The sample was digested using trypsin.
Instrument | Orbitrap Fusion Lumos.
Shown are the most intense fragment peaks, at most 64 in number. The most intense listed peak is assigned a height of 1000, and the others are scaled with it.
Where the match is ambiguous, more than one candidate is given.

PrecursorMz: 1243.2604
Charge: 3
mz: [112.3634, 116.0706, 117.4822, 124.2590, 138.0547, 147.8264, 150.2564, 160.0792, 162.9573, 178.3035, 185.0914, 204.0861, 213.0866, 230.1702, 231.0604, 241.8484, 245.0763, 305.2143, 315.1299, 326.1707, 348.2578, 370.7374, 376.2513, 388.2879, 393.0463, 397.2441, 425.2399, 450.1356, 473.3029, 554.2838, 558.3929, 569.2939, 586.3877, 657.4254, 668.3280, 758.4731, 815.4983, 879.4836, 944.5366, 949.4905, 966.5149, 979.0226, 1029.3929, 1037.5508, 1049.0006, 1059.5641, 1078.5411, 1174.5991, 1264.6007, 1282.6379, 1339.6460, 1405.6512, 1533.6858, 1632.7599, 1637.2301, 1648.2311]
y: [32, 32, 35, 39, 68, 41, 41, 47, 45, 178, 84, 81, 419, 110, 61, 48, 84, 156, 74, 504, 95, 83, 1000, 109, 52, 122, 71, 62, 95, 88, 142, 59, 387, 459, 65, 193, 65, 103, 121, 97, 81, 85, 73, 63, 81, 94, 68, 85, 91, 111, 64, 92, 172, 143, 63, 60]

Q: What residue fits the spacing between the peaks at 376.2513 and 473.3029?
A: Gap: 97.0516 | Match: proline (P) | Residue mass: 97.0528

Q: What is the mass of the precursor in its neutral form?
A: From (m/z − 1.00728) × 3 we get 3726.759 Da.

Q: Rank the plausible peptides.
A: (tmtpro)-APLATGEDDDDEVPDLVENFDEASK(tmtpro)NEAN
Estimated probability: 0.99
Other candidates: n/a

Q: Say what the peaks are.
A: internal PD-CO at 185.0914, internal PD at 213.0866, internal DD at 231.0604, internal ED at 245.0763, tag ion at 305.2143, y3-H2O at 315.1299, internal EVP at 326.1707, a1 at 348.2578, b1 at 376.2513, internal VPDL at 425.2399, b2 at 473.3029, internal PDLVE at 554.2838, a3 at 558.3929, internal PLATGE at 569.2939, b3 at 586.3877, b4 at 657.4254, internal PDLVEN at 668.3280, b5 at 758.4731, b6 at 815.4983, y5 at 879.4836, b7 at 944.5366, y6-NH3 at 949.4905, y6 at 966.5149, y7 at 1037.5508, b8 at 1059.5641, b9 at 1174.5991, y9-NH3 at 1264.6007, b12 at 1533.6858, b13 at 1632.7599

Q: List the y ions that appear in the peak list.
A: y5, y6 and y7.

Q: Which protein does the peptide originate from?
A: Transcription factor BTF3 (Btf3, Q64152), residues 176 to 204.